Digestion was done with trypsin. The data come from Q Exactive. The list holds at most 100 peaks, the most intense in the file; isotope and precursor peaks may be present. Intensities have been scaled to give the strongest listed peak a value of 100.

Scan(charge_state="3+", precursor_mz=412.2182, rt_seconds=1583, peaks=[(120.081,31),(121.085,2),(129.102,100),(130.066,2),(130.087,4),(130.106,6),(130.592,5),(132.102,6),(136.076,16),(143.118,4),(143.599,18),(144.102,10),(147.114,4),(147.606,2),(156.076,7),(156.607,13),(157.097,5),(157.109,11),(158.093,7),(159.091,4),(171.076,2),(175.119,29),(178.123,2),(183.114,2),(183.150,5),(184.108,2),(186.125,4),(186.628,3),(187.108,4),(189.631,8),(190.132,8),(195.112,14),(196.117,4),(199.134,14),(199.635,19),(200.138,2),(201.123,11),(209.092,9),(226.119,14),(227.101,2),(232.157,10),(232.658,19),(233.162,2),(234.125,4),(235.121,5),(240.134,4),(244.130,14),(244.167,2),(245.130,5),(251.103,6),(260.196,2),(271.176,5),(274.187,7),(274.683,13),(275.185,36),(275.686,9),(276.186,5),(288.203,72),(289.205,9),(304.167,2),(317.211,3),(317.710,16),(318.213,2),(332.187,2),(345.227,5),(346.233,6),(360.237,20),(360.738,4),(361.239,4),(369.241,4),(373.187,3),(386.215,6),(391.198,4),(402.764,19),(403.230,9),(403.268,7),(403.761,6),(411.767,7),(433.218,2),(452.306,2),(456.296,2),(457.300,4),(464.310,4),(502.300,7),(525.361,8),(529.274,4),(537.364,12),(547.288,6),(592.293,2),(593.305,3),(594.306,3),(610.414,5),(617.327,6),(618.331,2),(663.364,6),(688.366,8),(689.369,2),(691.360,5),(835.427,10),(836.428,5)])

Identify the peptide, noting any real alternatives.
1. GVDKFADVDIR 99%

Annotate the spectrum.
imm F = 120.081 | imm F isotope = 121.085 | a2 = 129.102 | a2 isotope = 130.106 | b2 = 157.097 | y1-H2O = 157.109 | y1-NH3 = 158.093 | y1 = 175.119 | a3 = 244.130 | y2-NH3 = 271.176 | y2 = 288.203 | y2 isotope = 289.205 | DKF internal = 391.198 | y3 = 403.230 | y4 = 502.300 | b5-H2O = 529.274 | b5 = 547.288 | y5 = 617.327 | y5 isotope = 618.331 | y6 = 688.366 | y6 isotope = 689.369 | y7 = 835.427 | y7 isotope = 836.428

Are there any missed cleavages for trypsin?
Total missed: 1 (after K4).